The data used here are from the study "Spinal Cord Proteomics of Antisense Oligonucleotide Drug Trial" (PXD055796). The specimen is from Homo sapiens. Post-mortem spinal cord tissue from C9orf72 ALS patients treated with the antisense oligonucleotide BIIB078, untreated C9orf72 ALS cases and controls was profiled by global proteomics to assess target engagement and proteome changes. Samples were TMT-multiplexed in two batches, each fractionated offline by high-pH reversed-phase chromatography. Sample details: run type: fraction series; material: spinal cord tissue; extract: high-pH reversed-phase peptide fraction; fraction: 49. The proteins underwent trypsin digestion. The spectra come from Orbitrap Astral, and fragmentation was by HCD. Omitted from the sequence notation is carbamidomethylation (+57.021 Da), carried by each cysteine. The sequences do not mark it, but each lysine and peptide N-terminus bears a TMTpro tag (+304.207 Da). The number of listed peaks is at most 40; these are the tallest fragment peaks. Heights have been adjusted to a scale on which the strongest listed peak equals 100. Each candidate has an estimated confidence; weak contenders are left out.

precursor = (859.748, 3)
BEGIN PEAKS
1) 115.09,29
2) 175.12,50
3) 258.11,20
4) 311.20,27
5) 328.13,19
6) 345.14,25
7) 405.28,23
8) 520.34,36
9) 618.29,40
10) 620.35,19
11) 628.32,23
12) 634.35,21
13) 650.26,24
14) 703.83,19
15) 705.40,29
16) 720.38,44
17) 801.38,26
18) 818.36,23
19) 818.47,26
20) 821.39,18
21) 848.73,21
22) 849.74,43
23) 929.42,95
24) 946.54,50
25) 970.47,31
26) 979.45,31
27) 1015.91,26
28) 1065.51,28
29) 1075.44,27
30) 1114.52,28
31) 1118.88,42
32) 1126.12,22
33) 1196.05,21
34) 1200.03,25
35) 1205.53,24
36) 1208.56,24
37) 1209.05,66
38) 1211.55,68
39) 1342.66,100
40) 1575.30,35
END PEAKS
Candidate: GVSGDRDEN(deam)SFSLNSSISSSAR
Conf.: tentative
Other contenders: none close
Observed mass: 2576.222 Da
Ion assignments: y1 = 175.12 | a3 = 520.34 | b9++ = 618.29 | y12++ = 628.32 | b5 = 720.38 | y17++ = 929.42 | b16-H2O++ = 970.47 | b16++ = 979.45 | b19-NH3++ = 1114.52 | y13 = 1342.66